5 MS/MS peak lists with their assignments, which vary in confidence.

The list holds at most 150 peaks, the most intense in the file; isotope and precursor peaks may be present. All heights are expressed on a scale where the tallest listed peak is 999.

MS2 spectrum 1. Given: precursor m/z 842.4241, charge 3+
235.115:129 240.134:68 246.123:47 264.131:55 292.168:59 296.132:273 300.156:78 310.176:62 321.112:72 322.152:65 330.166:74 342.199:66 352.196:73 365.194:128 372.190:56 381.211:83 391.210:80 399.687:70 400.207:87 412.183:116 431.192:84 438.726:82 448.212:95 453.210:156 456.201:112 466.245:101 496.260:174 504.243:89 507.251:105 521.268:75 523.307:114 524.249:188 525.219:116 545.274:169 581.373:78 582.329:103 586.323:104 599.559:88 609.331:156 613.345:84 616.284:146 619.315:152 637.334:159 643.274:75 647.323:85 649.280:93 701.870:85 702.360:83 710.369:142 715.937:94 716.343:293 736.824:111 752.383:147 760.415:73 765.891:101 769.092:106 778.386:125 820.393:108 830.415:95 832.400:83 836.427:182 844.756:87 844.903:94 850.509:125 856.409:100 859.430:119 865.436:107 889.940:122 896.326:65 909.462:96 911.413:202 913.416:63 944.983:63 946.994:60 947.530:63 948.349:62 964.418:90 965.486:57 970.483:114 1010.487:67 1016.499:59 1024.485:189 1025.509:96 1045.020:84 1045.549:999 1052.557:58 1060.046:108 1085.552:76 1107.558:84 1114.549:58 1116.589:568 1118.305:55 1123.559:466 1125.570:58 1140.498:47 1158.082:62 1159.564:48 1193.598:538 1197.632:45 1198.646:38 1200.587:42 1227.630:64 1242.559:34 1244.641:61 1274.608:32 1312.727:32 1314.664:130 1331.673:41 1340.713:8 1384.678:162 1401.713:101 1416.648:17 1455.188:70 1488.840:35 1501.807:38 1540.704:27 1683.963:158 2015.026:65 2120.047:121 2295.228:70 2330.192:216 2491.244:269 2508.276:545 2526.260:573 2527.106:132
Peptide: GHTLDLNC[+57.0215]LVASQAPHTITWYK (99%)
PTMs: carbamidomethylation on C8; Bonds covered: 12 of 21; Neutral mass: 2524.250 Da; Termini: one end was not made by the enzyme
Peak identities: y2+ +YK (310.176), y3+ +W (496.260), y8+ (1045.549), y9+ +A (1116.589), y10+ +Q (1244.641), y11+ +S (1331.673), y12++ +A (701.870), y13+ +V (1501.807), y16++ +NC[+57.0215]L (944.983), b3+ +GHT (296.132), b5+ +LD (524.249), b6+ +L (637.334), b8+ +NC[+57.0215] (911.413), b8++ (456.201), b9+ +L (1024.485), b10+ +V (1123.559), y2-H2O+ (292.168), y7-NH3++ (466.245), y10-NH3+ (1227.630), y11-NH3+ (1314.664), y12-H2O+ (1384.678), b4-H2O+ (391.210), b6-H2O+ (619.315), b9-NH3++ (504.243), precursor-H2O+++ (836.427), internal TLD (330.166), internal HTL (352.196)

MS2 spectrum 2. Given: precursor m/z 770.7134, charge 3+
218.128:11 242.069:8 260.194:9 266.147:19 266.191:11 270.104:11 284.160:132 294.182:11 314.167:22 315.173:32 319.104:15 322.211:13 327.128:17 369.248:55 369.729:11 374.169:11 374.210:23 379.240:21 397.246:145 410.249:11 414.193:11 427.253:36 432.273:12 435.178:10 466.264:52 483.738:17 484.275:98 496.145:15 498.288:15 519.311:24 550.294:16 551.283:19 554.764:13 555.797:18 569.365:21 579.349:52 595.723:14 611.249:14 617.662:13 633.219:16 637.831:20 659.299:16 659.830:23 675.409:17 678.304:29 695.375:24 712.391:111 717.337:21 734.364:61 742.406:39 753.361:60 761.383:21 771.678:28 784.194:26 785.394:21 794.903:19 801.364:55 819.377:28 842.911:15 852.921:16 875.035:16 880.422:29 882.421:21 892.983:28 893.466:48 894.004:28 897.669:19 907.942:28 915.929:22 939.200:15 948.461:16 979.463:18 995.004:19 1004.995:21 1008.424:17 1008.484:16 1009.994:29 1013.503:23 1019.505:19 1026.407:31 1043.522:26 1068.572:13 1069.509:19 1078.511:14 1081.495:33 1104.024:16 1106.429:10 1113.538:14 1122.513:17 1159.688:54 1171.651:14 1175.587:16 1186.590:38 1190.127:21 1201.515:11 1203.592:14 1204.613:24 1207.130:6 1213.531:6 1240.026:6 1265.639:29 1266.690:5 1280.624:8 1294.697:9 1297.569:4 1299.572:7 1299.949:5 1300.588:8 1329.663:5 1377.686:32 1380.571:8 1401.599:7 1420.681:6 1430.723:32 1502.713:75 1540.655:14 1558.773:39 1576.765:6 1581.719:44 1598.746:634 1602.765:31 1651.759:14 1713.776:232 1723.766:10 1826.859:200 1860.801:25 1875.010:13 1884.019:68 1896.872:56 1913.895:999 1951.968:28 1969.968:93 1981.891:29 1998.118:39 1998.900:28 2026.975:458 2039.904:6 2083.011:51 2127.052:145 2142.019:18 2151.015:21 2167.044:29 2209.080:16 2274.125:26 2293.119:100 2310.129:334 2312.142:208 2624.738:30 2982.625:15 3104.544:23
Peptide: SPVISIDPPSSTVQQGQDASFK with a sodium ion in place of a proton (+21.982 Da) (unlocalised) (40%)
Neutral mass: 2309.118 Da
Peak identities: y2+ +FK (294.182), y8+ (880.422), y9+ +Q (1008.484), y15+ (1576.765), y16+ +D[+21.9819] (1713.776), y17+ +I (1826.859), y18+ +S (1913.895), y19+ +I (2026.975), b3+ +SPV (284.160), b4+ +I (397.246), b5+ +S (484.275), b7+ +ID[+21.9819] (734.364), b12+ (1203.592), b14+ +VQ (1430.723), b15+ +Q (1558.773), y6-NH3+ (678.304), y18-NH3+ (1896.872), y18-H2O++ (948.461), y19-H2O++ (1004.995), b3-H2O+ (266.147), b4-H2O+ (379.240), b5-H2O+ (466.264), b6-H2O+ (579.349), b16-NH3+ (1598.746), a4+ (369.248), precursor+ (2310.129)

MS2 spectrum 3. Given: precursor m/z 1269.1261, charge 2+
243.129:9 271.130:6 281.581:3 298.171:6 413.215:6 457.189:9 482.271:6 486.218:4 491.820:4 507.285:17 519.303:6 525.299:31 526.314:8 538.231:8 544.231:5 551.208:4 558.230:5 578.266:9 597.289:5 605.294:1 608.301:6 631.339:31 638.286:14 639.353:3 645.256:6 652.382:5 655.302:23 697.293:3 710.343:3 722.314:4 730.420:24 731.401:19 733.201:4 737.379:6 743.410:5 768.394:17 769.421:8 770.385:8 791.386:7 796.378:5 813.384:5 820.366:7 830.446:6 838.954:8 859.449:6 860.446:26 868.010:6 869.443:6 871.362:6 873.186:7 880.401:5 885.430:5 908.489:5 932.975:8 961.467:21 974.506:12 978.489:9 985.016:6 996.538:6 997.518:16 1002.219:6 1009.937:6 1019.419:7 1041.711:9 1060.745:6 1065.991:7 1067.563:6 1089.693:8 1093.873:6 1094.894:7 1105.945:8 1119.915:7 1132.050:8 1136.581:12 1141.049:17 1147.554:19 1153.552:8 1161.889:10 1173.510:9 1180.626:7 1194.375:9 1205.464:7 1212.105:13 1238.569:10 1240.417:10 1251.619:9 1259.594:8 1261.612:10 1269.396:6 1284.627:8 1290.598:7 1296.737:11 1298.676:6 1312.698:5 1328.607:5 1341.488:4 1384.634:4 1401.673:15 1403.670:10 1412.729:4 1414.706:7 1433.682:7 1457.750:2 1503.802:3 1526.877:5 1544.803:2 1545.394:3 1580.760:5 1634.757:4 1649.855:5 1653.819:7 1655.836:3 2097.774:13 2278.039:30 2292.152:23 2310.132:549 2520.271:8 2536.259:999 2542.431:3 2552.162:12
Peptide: NIPTVNENLENYYLEVN[+0.9840]QLEK (55%); else NIPTVNENLENYYLEVNQ[+0.9840]LEK (15%)
The site of the modification is ambiguous.
Neutral mass: 2536.238 Da
Peak identities for the first candidate: y6+ (731.401), y7+ +E (860.446), y9+ +YL (1136.581), y13+ (1655.836), y14++ +N (885.430), y19+ (2310.132), y20++ +I (1212.105), b5+ (525.299), b6+ +N (639.353), b7+ +E (768.394), b12+ (1401.673), y19-H2O+ (2292.152), b5-H2O+ (507.285), b9-NH3+ (978.489), b12-NH3+ (1384.634)

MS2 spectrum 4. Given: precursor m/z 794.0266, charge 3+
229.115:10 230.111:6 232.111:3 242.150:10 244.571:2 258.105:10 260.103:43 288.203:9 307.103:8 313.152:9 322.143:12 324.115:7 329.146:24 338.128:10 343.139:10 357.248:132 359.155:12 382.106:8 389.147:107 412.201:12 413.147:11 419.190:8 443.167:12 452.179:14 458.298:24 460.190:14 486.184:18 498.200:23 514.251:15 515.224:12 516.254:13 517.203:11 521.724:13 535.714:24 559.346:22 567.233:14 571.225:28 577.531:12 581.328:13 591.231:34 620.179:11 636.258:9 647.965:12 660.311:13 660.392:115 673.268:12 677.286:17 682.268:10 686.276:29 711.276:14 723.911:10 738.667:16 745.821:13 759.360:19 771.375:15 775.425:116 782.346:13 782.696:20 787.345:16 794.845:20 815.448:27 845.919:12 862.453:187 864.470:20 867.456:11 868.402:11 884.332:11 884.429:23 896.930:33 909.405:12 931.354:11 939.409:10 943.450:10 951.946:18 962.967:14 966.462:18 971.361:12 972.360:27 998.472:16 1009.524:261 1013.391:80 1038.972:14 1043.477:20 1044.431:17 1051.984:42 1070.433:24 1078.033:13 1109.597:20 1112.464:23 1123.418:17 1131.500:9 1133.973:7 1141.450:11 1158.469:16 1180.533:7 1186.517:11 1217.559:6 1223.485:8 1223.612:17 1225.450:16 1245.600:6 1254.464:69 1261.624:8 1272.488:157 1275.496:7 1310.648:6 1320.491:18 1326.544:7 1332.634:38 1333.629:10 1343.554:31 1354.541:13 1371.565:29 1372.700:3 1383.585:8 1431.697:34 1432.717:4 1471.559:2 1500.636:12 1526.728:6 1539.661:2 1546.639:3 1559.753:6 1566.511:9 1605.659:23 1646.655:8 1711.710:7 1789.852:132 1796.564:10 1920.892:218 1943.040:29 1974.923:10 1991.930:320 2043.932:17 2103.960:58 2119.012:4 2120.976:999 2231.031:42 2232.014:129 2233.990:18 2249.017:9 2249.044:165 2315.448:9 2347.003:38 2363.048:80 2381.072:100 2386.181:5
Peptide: MQEAMTQEVSDVFSDTTTPIK and a sodium ion in place of a proton (+21.982 Da), position not fixed by the fragments (90%)
Neutral mass: 2379.058 Da
Peak identities: y3+ +PIK (357.248), y4+ +T (458.298), y5+ +T (559.346), y6+ +T (660.392), y7+ +D (775.425), y8+ +S (862.453), y9+ +F (1009.524), y11+ +DV (1223.612), y12+ +S (1310.648), y16+ (1789.852), y17+ +M (1920.892), y18+ +A (1991.930), y19+ +E (2120.976), y20+ +Q (2249.044), b2+ +MQ (260.103), b3+ +E (389.147), b4+ +A (460.190), b5+ +M (591.231), b8+ +TQE[+21.9819] (971.361), b9+ +V (1070.433), b11+ +SD (1272.488), b12+ +V (1371.565), b14+ +FS (1605.659), b20+ (2233.990), y17-H2O++ (951.946), y18-NH3+ (1974.923), y19-NH3+ (2103.960), y19-H2O++ (1051.984), y20-H2O+ (2231.031), y20-NH3+ (2232.014), b4-NH3+ (443.167), b11-H2O+ (1254.464), b12-NH3+ (1354.541), b13-H2O+ (1500.636), a2+ (232.111), a12+ (1343.554), internal QEA (329.146)

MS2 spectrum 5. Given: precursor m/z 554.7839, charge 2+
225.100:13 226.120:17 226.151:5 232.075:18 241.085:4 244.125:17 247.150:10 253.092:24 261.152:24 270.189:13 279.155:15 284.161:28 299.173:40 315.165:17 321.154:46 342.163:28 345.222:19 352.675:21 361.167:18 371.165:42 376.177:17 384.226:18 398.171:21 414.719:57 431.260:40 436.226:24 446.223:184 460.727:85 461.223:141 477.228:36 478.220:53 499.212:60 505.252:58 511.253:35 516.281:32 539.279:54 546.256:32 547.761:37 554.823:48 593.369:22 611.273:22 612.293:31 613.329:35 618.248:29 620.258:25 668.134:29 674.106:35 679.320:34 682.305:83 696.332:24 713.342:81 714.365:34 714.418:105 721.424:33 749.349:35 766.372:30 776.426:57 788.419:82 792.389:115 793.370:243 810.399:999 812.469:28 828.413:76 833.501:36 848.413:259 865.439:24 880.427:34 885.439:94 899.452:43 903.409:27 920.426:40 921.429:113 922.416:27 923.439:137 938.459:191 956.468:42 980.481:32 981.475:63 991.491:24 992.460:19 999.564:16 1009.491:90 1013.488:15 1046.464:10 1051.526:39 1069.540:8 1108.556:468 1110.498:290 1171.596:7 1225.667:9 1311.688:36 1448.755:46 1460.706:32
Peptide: VAQPTITDNK + a sodium ion in place of a proton (+21.982 Da) (site open) (90%)
Neutral mass: 1107.553 Da
Peak identities: y2+ +NK (261.152), y3+ +D[+21.9819] (398.171), y4+ +T (499.212), y5+ +I (612.293), y6+ +T (713.342), y7+ +P (810.399), y8+ +Q (938.459), y9+ +A (1009.491), y9++ (505.252), b3+ +VAQ (299.173), b8+ (848.413), y2-NH3+ (244.125), y7-H2O+ (792.389), y7-NH3+ (793.370), y8-NH3+ (921.429), y8-H2O++ (460.727), y8-NH3++ (461.223), y9-H2O+ (991.491), y9-NH3+ (992.460), precursor+ (1108.556), internal QP (226.120)

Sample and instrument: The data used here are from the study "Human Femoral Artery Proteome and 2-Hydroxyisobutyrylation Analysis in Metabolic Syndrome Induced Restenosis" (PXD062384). The sample analysed here came from Homo sapiens. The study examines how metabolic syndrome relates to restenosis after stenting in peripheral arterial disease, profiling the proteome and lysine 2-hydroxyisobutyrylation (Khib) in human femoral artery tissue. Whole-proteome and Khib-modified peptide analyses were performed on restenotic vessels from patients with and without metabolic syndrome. Proteins were digested with trypsin. What were the spectra measured on? timsTOF Pro. Fragment m/z values are singly charged equivalents where a charge could be assigned, and as recorded otherwise.